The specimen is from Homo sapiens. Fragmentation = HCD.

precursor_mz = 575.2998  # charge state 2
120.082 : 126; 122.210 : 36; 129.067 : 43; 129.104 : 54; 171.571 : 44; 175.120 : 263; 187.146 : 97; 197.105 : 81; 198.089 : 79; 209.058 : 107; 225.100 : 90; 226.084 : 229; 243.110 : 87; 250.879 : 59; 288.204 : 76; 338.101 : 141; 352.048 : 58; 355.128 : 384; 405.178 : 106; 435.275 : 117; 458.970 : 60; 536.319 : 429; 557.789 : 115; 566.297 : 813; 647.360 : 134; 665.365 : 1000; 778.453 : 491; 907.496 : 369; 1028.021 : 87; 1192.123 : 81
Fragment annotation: y5 at 665.365; precursor-H2O^2+ at 566.297; y6 at 778.453; y4 at 536.319; b3-NH3 at 355.128; y7 at 907.496; y1 at 175.120; b2-NH3 at 226.084; y5-H2O at 647.360; F immonium at 120.082; y3 at 435.275; b2-H2O at 225.100; b2 at 243.110; y2 at 288.204
Candidate: QNEIETFLR
Certainty: 0.99
Modified residues: none
Chemical formula: C50H80N14O17
Calculated monoisotopic mass: 1148.5826 Da
Error: +2.1 ppm
Backbone bonds with an ion: 7 of 8
Source protein: Purine nucleoside phosphorylase LACC1 (LACC1, Q8IV20)
Protein positions: 161-169
Species: Homo sapiens
Neutral mass: 1148.585 Da
Order taken from the database: Q1-N2